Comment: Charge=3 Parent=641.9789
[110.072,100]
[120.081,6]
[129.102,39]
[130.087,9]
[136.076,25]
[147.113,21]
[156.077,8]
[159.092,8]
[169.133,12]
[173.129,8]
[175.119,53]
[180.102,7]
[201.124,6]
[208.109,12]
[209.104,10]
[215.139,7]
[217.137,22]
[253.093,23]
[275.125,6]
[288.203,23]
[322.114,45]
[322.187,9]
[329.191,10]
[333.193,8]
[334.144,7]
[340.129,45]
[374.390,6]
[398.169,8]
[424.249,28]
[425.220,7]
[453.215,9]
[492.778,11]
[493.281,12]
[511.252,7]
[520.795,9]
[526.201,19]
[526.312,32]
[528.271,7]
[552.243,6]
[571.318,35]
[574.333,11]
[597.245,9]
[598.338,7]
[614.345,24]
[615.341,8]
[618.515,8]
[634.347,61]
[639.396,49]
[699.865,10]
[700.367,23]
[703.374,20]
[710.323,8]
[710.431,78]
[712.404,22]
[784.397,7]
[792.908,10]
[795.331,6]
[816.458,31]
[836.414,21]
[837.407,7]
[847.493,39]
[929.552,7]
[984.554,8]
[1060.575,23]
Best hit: SDHWALDDHHALHLTR
Match confidence: 99%
Next best: none
PTMs: none
Precursor error: +0.7 ppm
Share of listed intensity explained: 51%
Bond coverage: 10 of 15
Species: Homo sapiens
Order not shown by the fragments: S1-H3, H13-T15
Peak annotations:
- 110.072: Imm-H
- 159.092: Imm-W
- 175.119: y1
- 209.104: HA internal
- 215.139: LT internal
- 253.093: DH internal
- 275.125: HH internal
- 322.114: b3-H2O
- 322.187: HAL internal
- 340.129: b3
- 424.249: y7++
- 492.778: y8++
- 493.281: y8++ iso1
- 526.201: b4
- 526.312: y4
- 597.245: b5
- 639.396: y5
- 699.865: y12++
- 710.323: b6
- 710.431: y6
- 784.397: y13-NH3++
- 792.908: y13++
- 847.493: y7
- 984.554: y8

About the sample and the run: The sample under study is from Homo sapiens. Method used for fragmentation: HCD.